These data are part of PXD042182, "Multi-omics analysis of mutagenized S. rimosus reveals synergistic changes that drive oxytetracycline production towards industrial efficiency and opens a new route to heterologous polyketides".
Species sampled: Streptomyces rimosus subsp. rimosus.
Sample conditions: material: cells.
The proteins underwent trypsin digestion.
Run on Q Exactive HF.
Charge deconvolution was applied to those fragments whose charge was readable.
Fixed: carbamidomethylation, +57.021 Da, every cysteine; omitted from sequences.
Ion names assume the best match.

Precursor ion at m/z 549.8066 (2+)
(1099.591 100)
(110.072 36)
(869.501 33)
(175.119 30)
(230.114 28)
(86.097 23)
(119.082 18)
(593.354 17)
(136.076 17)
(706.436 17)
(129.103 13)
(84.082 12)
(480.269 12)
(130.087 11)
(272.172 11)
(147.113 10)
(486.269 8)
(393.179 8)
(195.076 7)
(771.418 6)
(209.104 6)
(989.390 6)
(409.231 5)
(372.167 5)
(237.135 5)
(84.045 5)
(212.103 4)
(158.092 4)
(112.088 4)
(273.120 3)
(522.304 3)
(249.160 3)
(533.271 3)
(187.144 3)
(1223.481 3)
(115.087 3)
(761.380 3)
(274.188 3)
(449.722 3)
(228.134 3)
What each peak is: 84.045 [imm(Q-NH3)], 86.097 [imm(L/I)], 110.072 [imm(H)], 112.088 [imm(R-NH3)], 136.076 [imm(Y)], 158.092 [y1-NH3], 175.119 [y1], 209.104 [internal AH], 212.103 [b2-H2O], 230.114 [b2], 272.172 [y2], 393.179 [b3], 409.231 [y3], 480.269 [y4], 593.354 [y5], 706.436 [y6], 869.501 [y7]
Possible identities:
#1 TQYLLAHPR (99%)
PTMs: none | Formula: C50H79N15O13 | Theoretical neutral mass: 1097.5982 Da | Intensity explained: 52% | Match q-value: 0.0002 | From protein: Major membrane protein I (mmpI3, A0ABY3YTV6) | Protein's organism: Streptomyces rimosus | Observed mass: 1097.599 Da | Order not shown by the fragments: T1-Q2